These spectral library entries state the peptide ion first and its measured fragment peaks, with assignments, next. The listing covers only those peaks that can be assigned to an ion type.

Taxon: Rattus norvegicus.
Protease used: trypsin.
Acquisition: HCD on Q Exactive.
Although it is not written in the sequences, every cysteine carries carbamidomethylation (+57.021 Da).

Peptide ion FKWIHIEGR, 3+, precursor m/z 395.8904
910.489|145 [y7]  724.409|405 [y6]  611.327|1000 [y5]  519.794|122 [y8²⁺]  474.267|841 [y4]  455.747|142 [y7²⁺]  447.231|174 [y7-NH3²⁺]  437.229|161 [internal WIH]
362.709|113 [y6²⁺]  361.183|655 [y3]  343.170|99 [y3-H2O]  306.168|400 [y5²⁺]  276.170|111 [b2]  251.150|248 [internal IH]  232.140|513 [y2]  223.155|144 [internal IH-CO]
175.119|338 [y1]  159.092|293 [imm W]  158.092|129 [y1-NH3]
Conf.: 99%